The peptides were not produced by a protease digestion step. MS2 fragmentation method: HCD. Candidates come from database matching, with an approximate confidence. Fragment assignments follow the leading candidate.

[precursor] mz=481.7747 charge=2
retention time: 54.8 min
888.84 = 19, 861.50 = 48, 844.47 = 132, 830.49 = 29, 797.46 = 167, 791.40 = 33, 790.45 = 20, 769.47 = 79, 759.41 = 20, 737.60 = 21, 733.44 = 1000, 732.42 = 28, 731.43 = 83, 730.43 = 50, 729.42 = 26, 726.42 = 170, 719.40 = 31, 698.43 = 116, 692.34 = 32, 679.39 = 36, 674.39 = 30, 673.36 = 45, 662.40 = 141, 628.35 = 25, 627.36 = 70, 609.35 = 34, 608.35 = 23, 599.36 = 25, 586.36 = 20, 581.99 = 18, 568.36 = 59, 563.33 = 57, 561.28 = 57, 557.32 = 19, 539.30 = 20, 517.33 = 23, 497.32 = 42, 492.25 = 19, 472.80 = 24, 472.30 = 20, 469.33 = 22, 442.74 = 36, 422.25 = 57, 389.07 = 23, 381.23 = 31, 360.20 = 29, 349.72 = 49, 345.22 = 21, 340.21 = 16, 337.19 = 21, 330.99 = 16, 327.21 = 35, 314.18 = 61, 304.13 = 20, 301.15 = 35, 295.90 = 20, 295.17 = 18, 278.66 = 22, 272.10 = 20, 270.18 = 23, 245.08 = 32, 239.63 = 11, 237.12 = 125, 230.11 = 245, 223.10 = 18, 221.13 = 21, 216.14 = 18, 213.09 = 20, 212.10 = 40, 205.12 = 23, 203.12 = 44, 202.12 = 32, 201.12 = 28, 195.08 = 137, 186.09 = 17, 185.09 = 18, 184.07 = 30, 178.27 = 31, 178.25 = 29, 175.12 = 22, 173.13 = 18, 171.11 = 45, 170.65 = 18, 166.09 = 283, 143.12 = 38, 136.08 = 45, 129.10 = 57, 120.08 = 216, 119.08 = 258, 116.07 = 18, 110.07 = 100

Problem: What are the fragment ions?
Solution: {"120.08": "imm F", "143.12": "int(AV-CO)", "166.09": "y_1", "171.11": "int(AV)", "202.12": "a_2", "212.10": "b_2-H2O", "213.09": "b_2-NH3", "230.11": "b_2", "237.12": "y_2", "278.66": "b_5^2", "301.15": "b_3", "314.18": "b_6^2", "327.21": "int(AVR)", "539.30": "b_5-NH3", "563.33": "y_5", "599.36": "a_6", "609.35": "b_6-H2O", "627.36": "b_6", "662.40": "y_6", "698.43": "a_7", "726.42": "b_7", "733.44": "y_7", "769.47": "a_8", "797.46": "b_8", "844.47": "y_8-NH3", "861.50": "y_8"}

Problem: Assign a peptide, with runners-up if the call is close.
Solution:
1) TQAVRAVAF	confident, 99%

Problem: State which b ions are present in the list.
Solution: b2, b3, b5, b6, b7 and b8.

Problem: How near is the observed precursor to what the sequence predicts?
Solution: The error is +0.3 ppm, given a calculated m/z of 481.7745.

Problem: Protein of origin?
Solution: WD repeat-containing protein 47 (WDR47, O94967), residues 606 to 614.